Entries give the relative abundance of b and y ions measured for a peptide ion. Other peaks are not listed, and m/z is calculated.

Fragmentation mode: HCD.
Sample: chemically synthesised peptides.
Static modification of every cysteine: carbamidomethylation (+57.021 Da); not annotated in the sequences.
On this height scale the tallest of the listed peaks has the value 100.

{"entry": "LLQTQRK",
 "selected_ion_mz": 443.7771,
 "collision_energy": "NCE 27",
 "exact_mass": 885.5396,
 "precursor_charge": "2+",
 "peakList": [
  {"mz": 147.113, "intensity": 41, "assignment": "y1"},
  {"mz": 227.175, "intensity": 27, "assignment": "b2"},
  {"mz": 330.693, "intensity": 33, "assignment": "y5++"},
  {"mz": 387.235, "intensity": 100, "assignment": "y6++"},
  {"mz": 532.320, "intensity": 36, "assignment": "y4"},
  {"mz": 660.379, "intensity": 96, "assignment": "y5"}
]}

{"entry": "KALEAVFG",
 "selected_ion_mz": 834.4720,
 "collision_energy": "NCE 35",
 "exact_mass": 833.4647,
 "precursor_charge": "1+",
 "peakList": [
  {"mz": 200.139, "intensity": 24, "assignment": "b2"},
  {"mz": 223.108, "intensity": 26, "assignment": "y2"},
  {"mz": 313.223, "intensity": 58, "assignment": "b3"},
  {"mz": 322.176, "intensity": 5, "assignment": "y3"},
  {"mz": 393.213, "intensity": 1, "assignment": "y4"},
  {"mz": 442.266, "intensity": 44, "assignment": "b4"},
  {"mz": 513.303, "intensity": 100, "assignment": "b5"},
  {"mz": 522.256, "intensity": 1, "assignment": "y5"},
  {"mz": 612.372, "intensity": 97, "assignment": "b6"},
  {"mz": 759.440, "intensity": 22, "assignment": "b7"}
]}

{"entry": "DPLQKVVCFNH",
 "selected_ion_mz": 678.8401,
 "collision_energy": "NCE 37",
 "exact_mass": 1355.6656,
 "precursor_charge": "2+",
 "peakList": [
  {"mz": 156.077, "intensity": 100, "assignment": "y1"},
  {"mz": 213.087, "intensity": 37, "assignment": "b2"},
  {"mz": 270.120, "intensity": 28, "assignment": "y2"},
  {"mz": 326.171, "intensity": 27, "assignment": "b3"},
  {"mz": 417.188, "intensity": 13, "assignment": "y3"},
  {"mz": 452.229, "intensity": 3, "assignment": "y7++"},
  {"mz": 454.230, "intensity": 18, "assignment": "b4"},
  {"mz": 470.750, "intensity": 1, "assignment": "b8++"},
  {"mz": 572.800, "intensity": 1, "assignment": "y9++"},
  {"mz": 577.219, "intensity": 29, "assignment": "y4"},
  {"mz": 582.325, "intensity": 5, "assignment": "b5"},
  {"mz": 621.327, "intensity": 9, "assignment": "y10++"},
  {"mz": 676.287, "intensity": 25, "assignment": "y5"},
  {"mz": 681.393, "intensity": 9, "assignment": "b6"},
  {"mz": 775.356, "intensity": 21, "assignment": "y6"},
  {"mz": 780.461, "intensity": 4, "assignment": "b7"},
  {"mz": 903.451, "intensity": 17, "assignment": "y7"},
  {"mz": 940.492, "intensity": 2, "assignment": "b8"},
  {"mz": 1031.509, "intensity": 6, "assignment": "y8"},
  {"mz": 1087.560, "intensity": 3, "assignment": "b9"},
  {"mz": 1144.593, "intensity": 3, "assignment": "y9"}
]}

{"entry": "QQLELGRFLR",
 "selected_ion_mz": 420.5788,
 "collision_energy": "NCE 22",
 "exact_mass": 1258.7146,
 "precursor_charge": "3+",
 "peakList": [
  {"mz": 175.119, "intensity": 1, "assignment": "y1"},
  {"mz": 218.139, "intensity": 1, "assignment": "y3++"},
  {"mz": 257.124, "intensity": 3, "assignment": "b2"},
  {"mz": 288.203, "intensity": 1, "assignment": "y2"},
  {"mz": 296.190, "intensity": 1, "assignment": "y4++"},
  {"mz": 324.701, "intensity": 38, "assignment": "y5++"},
  {"mz": 370.208, "intensity": 1, "assignment": "b3"},
  {"mz": 381.243, "intensity": 68, "assignment": "y6++"},
  {"mz": 435.271, "intensity": 2, "assignment": "y3"},
  {"mz": 445.764, "intensity": 82, "assignment": "y7++"},
  {"mz": 499.251, "intensity": 1, "assignment": "b4"},
  {"mz": 502.306, "intensity": 100, "assignment": "y8++"},
  {"mz": 543.309, "intensity": 1, "assignment": "b9++"},
  {"mz": 566.335, "intensity": 7, "assignment": "y9++"}
]}